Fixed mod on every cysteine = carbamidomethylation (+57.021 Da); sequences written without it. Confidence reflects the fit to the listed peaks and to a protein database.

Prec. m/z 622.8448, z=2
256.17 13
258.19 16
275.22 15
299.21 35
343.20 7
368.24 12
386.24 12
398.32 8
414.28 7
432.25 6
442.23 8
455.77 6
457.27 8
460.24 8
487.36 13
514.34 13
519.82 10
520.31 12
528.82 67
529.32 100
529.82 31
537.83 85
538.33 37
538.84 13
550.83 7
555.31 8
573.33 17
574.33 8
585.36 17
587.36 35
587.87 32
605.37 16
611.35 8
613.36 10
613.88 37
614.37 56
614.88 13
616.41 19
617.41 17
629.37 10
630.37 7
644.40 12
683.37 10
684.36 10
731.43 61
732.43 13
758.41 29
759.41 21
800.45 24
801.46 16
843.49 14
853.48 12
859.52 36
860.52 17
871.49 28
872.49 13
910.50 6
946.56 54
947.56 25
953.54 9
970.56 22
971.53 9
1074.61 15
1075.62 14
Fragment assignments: y2-17 at 258.19 | y2 at 275.22 | b3 at 299.21 | b4-18 at 368.24 | b4 at 386.24 | y4 at 487.36 | b5 at 514.34 | y9^2 at 537.83 | y10^2 at 587.36 | b6-18 at 611.35 | prec-18^2 at 613.88 | y5 at 616.41 | b6 at 629.37 | y6 at 731.43 | y6 13C at 732.43 | b7 at 758.41 | a8 at 843.49 | b8-18 at 853.48 | y7 at 859.52 | y7 13C at 860.52 | b8 at 871.49 | b8 13C at 872.49 | y8 at 946.56 | y8 13C at 947.56 | b9-17 at 953.54 | b9 at 970.56 | b9 13C at 971.53 | y9 at 1074.61
Rank 1: AVQSKDELVQK
Confidence: 99%
Close rivals: -
Formula: C53H93N15O19 | Precursor error: -1.7 ppm | Share of listed intensity explained: 50% | Cleavages seen: 9 of 10 | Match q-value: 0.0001 | Protein's organism: Saccharomyces cerevisiae | Stretches of unproven order: Q10-K11

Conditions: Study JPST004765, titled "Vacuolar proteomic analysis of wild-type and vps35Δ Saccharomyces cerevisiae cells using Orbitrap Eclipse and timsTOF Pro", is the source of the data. Species of origin: Saccharomyces cerevisiae. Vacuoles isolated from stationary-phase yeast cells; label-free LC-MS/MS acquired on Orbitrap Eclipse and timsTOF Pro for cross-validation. Sample details: strain: BY4741; material: isolated vacuoles; genotype: vps35 deletion; time: stationary phase. Proteolysis was carried out with trypsin. Fragment tolerance: 0.5 m/z.